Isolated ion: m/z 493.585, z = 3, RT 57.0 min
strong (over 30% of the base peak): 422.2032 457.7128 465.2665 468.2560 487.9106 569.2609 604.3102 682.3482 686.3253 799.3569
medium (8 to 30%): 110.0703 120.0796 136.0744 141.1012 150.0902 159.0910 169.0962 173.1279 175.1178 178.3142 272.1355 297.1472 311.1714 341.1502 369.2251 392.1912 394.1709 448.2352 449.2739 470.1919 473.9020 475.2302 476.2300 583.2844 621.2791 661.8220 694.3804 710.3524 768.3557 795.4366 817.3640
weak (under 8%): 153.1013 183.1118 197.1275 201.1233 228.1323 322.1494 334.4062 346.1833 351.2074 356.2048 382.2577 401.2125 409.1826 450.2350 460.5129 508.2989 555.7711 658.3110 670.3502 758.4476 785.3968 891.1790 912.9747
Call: RDWYFWRPPR
Estimated probability: 0.99
Could also be: none close
Formula: C72H95N21O14; Share of listed intensity explained: 24%; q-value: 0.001
Fragment assignments:
- y1 +R, 175.1178
- y3 +PP, 369.2251
- y5++ +WR, 356.2048
- y8++ +WYF, 604.3102
- y9++ +D, 661.8220
- b2 +RD, 272.1355
- b4 +WY, 621.2791
- b5 +F, 768.3557
- b7++ +WR, 555.7711
- y4-NH3, 508.2989
- y5-NH3, 694.3804
- precursor-NH3+++, 487.9106
- imm F, 120.0796
- imm Y, 136.0744
- imm W, 159.0910

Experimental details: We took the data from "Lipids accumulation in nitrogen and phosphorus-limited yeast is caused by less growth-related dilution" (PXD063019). Species listed for the study: Yarrowia lipolytica and Rhodotorula toruloides. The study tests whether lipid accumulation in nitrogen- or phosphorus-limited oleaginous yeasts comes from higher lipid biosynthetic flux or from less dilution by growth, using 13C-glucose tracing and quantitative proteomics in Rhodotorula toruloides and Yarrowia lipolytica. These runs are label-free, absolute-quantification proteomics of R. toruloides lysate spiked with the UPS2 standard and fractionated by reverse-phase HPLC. The sample: strain: IFO0880; material: cells; method: label-free data-dependent acquisition, Orbitrap Fusion Lumos. Digestion enzyme: trypsin. Note that fragmentation was by HCD.